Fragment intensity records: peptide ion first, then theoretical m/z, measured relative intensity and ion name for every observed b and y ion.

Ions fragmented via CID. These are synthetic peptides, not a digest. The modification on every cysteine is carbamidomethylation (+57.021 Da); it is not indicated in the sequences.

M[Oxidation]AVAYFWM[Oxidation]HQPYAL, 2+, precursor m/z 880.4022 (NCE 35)
318.148; 6 (b(3)) / 366.202; 1 (y(3)) /
389.185; 4 (b(4)) / 438.208; 1 (y(7)(2+)) /
463.255; 9 (y(4)) / 531.247; 1 (y(8)(2+)) /
552.249; 4 (b(5)) / 585.249; 1 (b(9)(2+)) /
591.314; 1 (y(5)) / 604.781; 1 (y(9)(2+)) /
649.278; 11 (b(10)(2+)) / 686.313; 1 (y(10)(2+)) /
697.805; 13 (b(11)(2+)) / 699.317; 8 (b(6)) /
721.832; 3 (y(11)(2+)) / 728.373; 9 (y(6)) /
771.366; 4 (y(12)(2+)) / 779.336; 58 (b(12)(2+)) /
806.884; 6 (y(13)(2+)) / 814.855; 100 (b(13)(2+)) /
885.396; 1 (b(7)) / 1032.432; 6 (b(8)) /
1061.487; 16 (y(8)) / 1169.491; 4 (b(9)) /
1208.556; 15 (y(9)) / 1297.549; 20 (b(10)) /
1371.619; 9 (y(10)) / 1394.602; 1 (b(11)) /
1442.656; 14 (y(11)) / 1541.725; 2 (y(12)) /
1557.665; 1 (b(12)) / 1612.762; 1 (y(13)) /
1628.703; 1 (b(13))

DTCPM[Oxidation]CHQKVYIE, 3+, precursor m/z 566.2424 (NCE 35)
217.082; 10 (b(2)) / 261.145; 2 (y(2)) /
326.189; 1 (y(5)(2+)) / 377.113; 4 (b(3)) /
390.219; 1 (y(6)(2+)) / 424.208; 1 (y(3)) /
458.748; 1 (y(7)(2+)) / 459.649; 1 (b(7)(2+)) /
474.165; 2 (b(4)) / 523.276; 3 (y(4)) /
538.763; 6 (y(8)(2+)) / 587.726; 5 (b(9)(2+)) /
612.281; 2 (y(9)(2+)) / 621.201; 1 (b(5)) /
637.260; 2 (b(10)(2+)) / 651.371; 3 (y(5)) /
660.807; 100 (y(10)(2+)) / 718.791; 6 (b(11)(2+)) /
740.823; 65 (y(11)(2+)) / 775.333; 27 (b(12)(2+)) /
779.430; 1 (y(6)) / 781.231; 1 (b(6)) /
791.347; 1 (y(12)(2+)) / 916.489; 1 (y(7)) /
918.290; 1 (b(7)) / 1046.349; 1 (b(8)) /
1076.519; 1 (y(8)) / 1174.444; 1 (b(9)) /
1223.555; 1 (y(9)) / 1320.608; 1 (y(10))

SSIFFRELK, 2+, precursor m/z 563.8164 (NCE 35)
175.071; 2 (b(2)) / 260.197; 40 (y(2)) /
273.174; 1 (y(4)(2+)) / 288.155; 5 (b(3)) /
369.700; 1 (b(6)(2+)) / 389.239; 3 (y(3)) /
420.242; 17 (y(6)(2+)) / 434.222; 2 (b(7)(2+)) /
435.224; 3 (b(4)) / 476.784; 46 (y(7)(2+)) /
490.764; 1 (b(8)(2+)) / 520.300; 15 (y(8)(2+)) /
545.341; 14 (y(4)) / 582.292; 1 (b(5)) /
692.409; 39 (y(5)) / 738.393; 5 (b(6)) /
839.477; 63 (y(6)) / 867.436; 100 (b(7)) /
952.561; 11 (y(7)) / 980.520; 44 (b(8))

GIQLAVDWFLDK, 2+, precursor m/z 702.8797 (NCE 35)
262.140; 20 (y(2)) / 299.171; 16 (b(3)) /
375.224; 24 (y(3)) / 412.203; 19 (y(6)(2+)) /
412.255; 19 (b(4)) / 483.293; 45 (b(5)) /
497.256; 3 (y(8)(2+)) / 522.292; 38 (y(4)) /
582.361; 56 (b(6)) / 617.827; 63 (y(10)(2+)) /
674.369; 32 (y(11)(2+)) / 697.388; 1 (b(7)) /
708.372; 10 (y(5)) / 823.398; 71 (y(6)) /
883.467; 28 (b(8)) / 922.467; 100 (y(7)) /
993.504; 64 (y(8)) / 1030.536; 28 (b(9)) /
1106.588; 44 (y(9)) / 1143.620; 51 (b(10)) /
1234.647; 3 (y(10)) / 1258.647; 28 (b(11))

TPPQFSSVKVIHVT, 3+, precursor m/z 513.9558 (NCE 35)
199.108; 10 (b(2)) / 219.134; 2 (y(2)) /
235.142; 1 (y(4)(2+)) / 284.676; 1 (y(5)(2+)) /
296.160; 1 (b(3)) / 348.724; 1 (y(6)(2+)) /
356.193; 2 (y(3)) / 398.258; 1 (y(7)(2+)) /
424.219; 1 (b(4)) / 441.774; 16 (y(8)(2+)) /
469.277; 3 (y(4)) / 485.290; 1 (y(9)(2+)) /
536.295; 1 (b(10)(2+)) / 558.824; 2 (y(10)(2+)) /
568.345; 2 (y(5)) / 571.287; 1 (b(5)) /
592.837; 1 (b(11)(2+)) / 622.854; 5 (y(11)(2+)) /
658.320; 1 (b(6)) / 661.367; 30 (b(12)(2+)) /
671.380; 100 (y(12)(2+)) / 696.440; 2 (y(6)) /
710.901; 9 (b(13)(2+)) / 719.906; 6 (y(13)(2+)) /
745.352; 1 (b(7)) / 795.509; 1 (y(7)) /
844.420; 1 (b(8)) / 882.541; 1 (y(8)) /
969.573; 1 (y(9)) / 972.515; 1 (b(9)) /
1116.641; 1 (y(10)) / 1184.667; 1 (b(11))

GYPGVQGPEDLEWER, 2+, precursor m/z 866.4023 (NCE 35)
304.162; 1 (y(2)) / 318.145; 1 (b(3)) /
375.166; 1 (b(4)) / 474.235; 2 (b(5)) /
490.241; 1 (y(3)) / 537.249; 1 (y(8)(2+)) /
565.759; 1 (y(9)(2+)) / 602.293; 3 (b(6)) /
619.283; 1 (y(4)) / 629.789; 1 (y(10)(2+)) /
659.315; 1 (b(7)) / 679.323; 1 (y(11)(2+)) /
707.833; 1 (y(12)(2+)) / 732.367; 2 (y(5)) /
756.360; 100 (y(13)(2+)) / 756.367; 100 (b(8)) /
837.892; 1 (y(14)(2+)) / 847.394; 1 (y(6)) /
885.410; 1 (b(9)) / 976.437; 1 (y(7)) /
1000.437; 1 (b(10)) / 1073.490; 4 (y(8)) /
1113.521; 1 (b(11)) / 1130.511; 12 (y(9)) /
1242.564; 2 (b(12)) / 1258.570; 5 (y(10)) /
1357.638; 1 (y(11)) / 1414.660; 1 (y(12)) /
1428.643; 1 (b(13)) / 1511.713; 1 (y(13)) /
1557.686; 1 (b(14))

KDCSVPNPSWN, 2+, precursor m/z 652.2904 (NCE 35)
244.129; 1 (b(2)) / 319.140; 5 (y(2)) /
344.160; 1 (b(6)(2+)) / 401.182; 1 (b(7)(2+)) /
404.160; 1 (b(3)) / 406.172; 1 (y(3)) /
449.708; 1 (b(8)(2+)) / 491.192; 3 (b(4)) /
493.224; 2 (b(9)(2+)) / 503.225; 27 (y(4)) /
586.264; 28 (b(10)(2+)) / 590.260; 100 (b(5)) /
617.268; 4 (y(5)) / 687.313; 3 (b(6)) /
714.321; 96 (y(6)) / 801.356; 30 (b(7)) /
813.389; 6 (y(7)) / 898.409; 1 (b(8)) /
900.421; 2 (y(8)) / 985.441; 13 (b(9)) /
1060.452; 1 (y(9)) / 1171.520; 15 (b(10)) /
1175.479; 1 (y(10))